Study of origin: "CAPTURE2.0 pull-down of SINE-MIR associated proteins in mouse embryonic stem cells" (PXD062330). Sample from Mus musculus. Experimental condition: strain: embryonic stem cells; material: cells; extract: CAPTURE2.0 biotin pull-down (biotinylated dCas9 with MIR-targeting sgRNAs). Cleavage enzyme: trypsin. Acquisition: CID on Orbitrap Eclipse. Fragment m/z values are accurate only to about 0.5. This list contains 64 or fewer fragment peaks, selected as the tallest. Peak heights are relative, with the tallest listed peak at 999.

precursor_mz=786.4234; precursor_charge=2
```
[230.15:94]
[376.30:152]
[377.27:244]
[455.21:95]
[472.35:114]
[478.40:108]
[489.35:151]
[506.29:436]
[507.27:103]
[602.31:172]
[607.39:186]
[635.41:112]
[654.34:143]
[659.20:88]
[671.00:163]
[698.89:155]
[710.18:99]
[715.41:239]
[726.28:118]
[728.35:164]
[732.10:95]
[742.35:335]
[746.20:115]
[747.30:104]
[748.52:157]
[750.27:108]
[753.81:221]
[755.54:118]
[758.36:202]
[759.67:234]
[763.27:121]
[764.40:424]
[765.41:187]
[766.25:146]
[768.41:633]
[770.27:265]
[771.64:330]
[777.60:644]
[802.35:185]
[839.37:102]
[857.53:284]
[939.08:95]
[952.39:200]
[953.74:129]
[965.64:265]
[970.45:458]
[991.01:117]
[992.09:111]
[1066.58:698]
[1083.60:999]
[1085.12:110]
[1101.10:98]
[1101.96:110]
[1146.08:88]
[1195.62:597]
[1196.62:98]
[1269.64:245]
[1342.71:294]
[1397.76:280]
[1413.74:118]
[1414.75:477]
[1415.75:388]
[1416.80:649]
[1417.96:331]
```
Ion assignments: 489.35 y3, 602.31 y4, 715.41 y5, 802.35 y6, 965.64 y7, 1066.58 y8, 1195.62 y9, 377.27 b1, 506.29 b2, 607.39 b3, 770.27 b4, 857.53 b5, 970.45 b6, 1083.60 b7, 1269.64 b8, 1397.76 b9, 839.37 b5-H2O, 478.40 a2, 777.60 prec-H2O(2+), 507.27 b2 M+1, 1196.62 y9 M+1
Sequence: [+229.1629]-FETYSLLWQR
Assignment confidence: 0.99
Close rivals: -
Monoisotopic mass: 1570.8347 Da; Bonds covered: 9 of 9; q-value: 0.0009; Protein: Origin recognition complex subunit 3 (Orc3, Q9JK30); Protein's organism: Mus musculus; Neutral mass: 1570.832 Da; Residues the ladder does not order: none